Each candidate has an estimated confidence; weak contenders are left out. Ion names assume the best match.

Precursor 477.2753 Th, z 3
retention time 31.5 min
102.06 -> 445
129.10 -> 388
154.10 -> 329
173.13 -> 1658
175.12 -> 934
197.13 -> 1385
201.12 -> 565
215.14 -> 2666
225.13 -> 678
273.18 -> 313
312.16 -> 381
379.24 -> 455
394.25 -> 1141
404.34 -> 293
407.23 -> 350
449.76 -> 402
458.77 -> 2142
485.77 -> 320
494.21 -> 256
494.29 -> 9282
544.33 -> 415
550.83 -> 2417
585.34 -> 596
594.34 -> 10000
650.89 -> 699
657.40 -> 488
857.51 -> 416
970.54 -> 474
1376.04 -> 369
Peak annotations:
y1+ +R	175.12
y4++ +RLT	273.18
y6++ +LE	394.25
y7++ +E	458.77
y8++ +A	494.29
y9++ +L	550.83
y10++ +S	594.34
y11++ +L	650.89
y7-H2O++	449.76
y8-NH3+	970.54
y8-NH3++	485.77
y10-H2O++	585.34
b2-H2O+	225.13
b3-H2O+	312.16
a1+	102.06
a2+	215.14
int. LS-CO	173.13
int. LS	201.12
Possible peptides: {"ELSLAELERLTR": "99%"}
Modifications: none
Mass error: +7.3 ppm
Cleavages seen: 8 of 11
Protein's organism: Acididesulfobacillus acetoxydans
Residues whose order the peaks leave open: L7-E8, R9-T11

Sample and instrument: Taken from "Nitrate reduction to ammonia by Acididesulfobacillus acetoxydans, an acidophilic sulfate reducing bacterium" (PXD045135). Species of origin: Acididesulfobacillus acetoxydans. Sample conditions: strain: DSM 29876; material: cells; medium: anoxic basal medium with glycerol and yeast extract; time: mid-exponential phase; treatment: nitrate as electron acceptor (20 mM nitrate). Digest: trypsin. These are HCD spectra acquired on Orbitrap Exploris 480.